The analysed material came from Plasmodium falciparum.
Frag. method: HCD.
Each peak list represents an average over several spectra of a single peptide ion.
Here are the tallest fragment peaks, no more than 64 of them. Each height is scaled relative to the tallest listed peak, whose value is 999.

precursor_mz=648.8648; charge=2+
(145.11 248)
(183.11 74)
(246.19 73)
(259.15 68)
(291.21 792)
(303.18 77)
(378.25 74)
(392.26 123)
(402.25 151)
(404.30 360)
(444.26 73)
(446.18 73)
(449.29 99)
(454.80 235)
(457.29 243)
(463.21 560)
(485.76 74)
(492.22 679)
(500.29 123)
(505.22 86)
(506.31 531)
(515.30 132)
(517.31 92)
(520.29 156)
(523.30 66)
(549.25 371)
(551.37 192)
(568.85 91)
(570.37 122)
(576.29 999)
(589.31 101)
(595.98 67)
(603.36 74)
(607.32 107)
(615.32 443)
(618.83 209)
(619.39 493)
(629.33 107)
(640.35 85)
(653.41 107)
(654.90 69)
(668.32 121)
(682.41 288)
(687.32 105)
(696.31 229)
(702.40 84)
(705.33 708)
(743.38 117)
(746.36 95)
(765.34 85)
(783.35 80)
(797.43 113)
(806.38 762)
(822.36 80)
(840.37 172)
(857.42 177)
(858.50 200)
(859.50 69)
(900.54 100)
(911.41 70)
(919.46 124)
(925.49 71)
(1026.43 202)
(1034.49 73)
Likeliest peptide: (+144.10)-NLQDMFIK(+144.10)
Assignment confidence: 99%
Chemical formula: C53[13C]6H97N13[15N]2O15S | Share of listed intensity explained: 22% | Bond coverage: 7 of 7 | Residues whose order the peaks leave open: none
Labelled peaks: 145.11: tag ion, 259.15: b1, 291.21: y1, 404.30: y2, 500.29: b3, 551.37: y3, 615.32: b4, 640.35: parent-NH3^2+, 682.41: y4, 746.36: b5, 797.43: y5, 925.49: y6